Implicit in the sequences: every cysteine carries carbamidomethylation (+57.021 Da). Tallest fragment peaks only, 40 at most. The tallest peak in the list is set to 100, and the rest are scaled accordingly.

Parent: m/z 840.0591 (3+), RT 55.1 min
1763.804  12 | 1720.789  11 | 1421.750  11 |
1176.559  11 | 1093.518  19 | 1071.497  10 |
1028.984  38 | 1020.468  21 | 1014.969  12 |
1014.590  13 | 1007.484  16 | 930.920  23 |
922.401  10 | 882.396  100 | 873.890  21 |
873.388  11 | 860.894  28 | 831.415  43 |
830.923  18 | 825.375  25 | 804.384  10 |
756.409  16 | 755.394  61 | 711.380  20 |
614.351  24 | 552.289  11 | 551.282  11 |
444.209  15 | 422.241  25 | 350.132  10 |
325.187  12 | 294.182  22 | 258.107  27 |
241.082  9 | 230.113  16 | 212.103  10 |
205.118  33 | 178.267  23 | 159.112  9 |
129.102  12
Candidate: unknown
Observed mass: 2517.155 Da

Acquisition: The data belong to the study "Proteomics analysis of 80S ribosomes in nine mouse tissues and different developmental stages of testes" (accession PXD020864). Sampled organism(s): Mus musculus. Experimental condition: material: liver; time: adult; extract: 80S ribosome (monosome) proteins. Digestion of the proteins employed trypsin. Instrument: Orbitrap Fusion Lumos (fragmentation by HCD).